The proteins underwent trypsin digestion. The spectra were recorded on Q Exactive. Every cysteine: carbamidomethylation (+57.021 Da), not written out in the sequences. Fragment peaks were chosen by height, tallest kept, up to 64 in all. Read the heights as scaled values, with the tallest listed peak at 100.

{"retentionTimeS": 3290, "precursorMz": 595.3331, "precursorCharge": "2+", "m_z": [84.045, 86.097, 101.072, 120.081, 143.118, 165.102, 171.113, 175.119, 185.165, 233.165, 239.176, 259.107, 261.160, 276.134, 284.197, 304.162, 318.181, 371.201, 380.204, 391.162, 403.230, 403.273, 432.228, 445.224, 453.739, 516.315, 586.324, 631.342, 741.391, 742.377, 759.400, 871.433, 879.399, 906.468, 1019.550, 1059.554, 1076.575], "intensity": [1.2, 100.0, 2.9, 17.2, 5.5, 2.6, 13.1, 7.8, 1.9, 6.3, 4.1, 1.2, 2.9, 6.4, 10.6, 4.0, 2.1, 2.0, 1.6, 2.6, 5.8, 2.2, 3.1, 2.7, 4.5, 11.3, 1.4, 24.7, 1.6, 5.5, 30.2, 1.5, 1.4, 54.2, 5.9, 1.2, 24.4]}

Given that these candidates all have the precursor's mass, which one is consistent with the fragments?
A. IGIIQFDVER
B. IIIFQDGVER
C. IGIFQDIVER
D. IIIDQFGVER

Chosen: C (IGIFQDIVER). Matched b and y fragment ions: 9 for A, 4 for B, 13 for C and 4 for D.

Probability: 0.99
Peaks accounted for: y1 at 175.119 | y2 at 304.162 | y3 at 403.230 | y4 at 516.315 | y5 at 631.342 | y6 at 759.400 | y6++ at 380.204 | y7 at 906.468 | y7++ at 453.739 | y8 at 1019.550 | y9 at 1076.575 | b2 at 171.113 | b3 at 284.197 | y6-H2O at 741.391 | y6-NH3 at 742.377 | y6-H2O++ at 371.201 | y7-NH3++ at 445.224 | y9-NH3 at 1059.554 | a2 at 143.118 | precursor-H2O++ at 586.324 | internal-IF-CO at 233.165 | internal-IF at 261.160 | internal-FQ at 276.134 | internal-GIF at 318.181 | internal-FQD at 391.162 | imm E-H2O at 84.045 | imm L/I at 86.097 | imm Q at 101.072 | imm F at 120.081